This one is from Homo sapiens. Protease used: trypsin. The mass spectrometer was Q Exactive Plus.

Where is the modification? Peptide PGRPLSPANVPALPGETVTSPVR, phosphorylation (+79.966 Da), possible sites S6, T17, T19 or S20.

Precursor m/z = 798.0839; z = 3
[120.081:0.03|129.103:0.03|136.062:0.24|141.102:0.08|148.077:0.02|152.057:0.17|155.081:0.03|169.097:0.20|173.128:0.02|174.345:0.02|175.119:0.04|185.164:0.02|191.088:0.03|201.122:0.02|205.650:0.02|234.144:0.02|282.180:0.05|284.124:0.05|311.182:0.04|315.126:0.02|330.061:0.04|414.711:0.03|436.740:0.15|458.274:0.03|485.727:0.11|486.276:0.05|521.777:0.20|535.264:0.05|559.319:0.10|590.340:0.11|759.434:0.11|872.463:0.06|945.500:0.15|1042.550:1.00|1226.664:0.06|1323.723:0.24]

The answer is S6, corresponding to PGRPLS[Phospho]PANVPALPGETVTSPVR. The ions y10++ at 521.777, y10 at 1042.550 and y13 at 1323.723 fit S6 and not T17. The fragment evidence, y10++ at 521.777, y10 at 1042.550 and y13 at 1323.723, agrees with S6 but not with T19. A fit to y10++ at 521.777, y10 at 1042.550 and y13 at 1323.723 is obtained with S6 and not with S20.

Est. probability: 99%
Assignments: 175.119 [y1], 458.274 [y4], 559.319 [y5], 759.434 [y7], 945.500 [y9], 1042.550 [y10], 521.777 [y10++], 1226.664 [y12], 1323.723 [y13], 155.081 [b2], 311.182 [b3], 485.727 [b9++], 535.264 [b10++], 590.340 [b6-H3PO4], 872.463 [b9-H3PO4], 436.740 [b9-H3PO4++], 486.276 [b10-H3PO4++], 141.102 [internal PA-CO], 169.097 [internal PA], 173.128 [internal TV-CO], 201.122 [internal TV], 282.180 [internal PAL], 284.124 [internal PGE]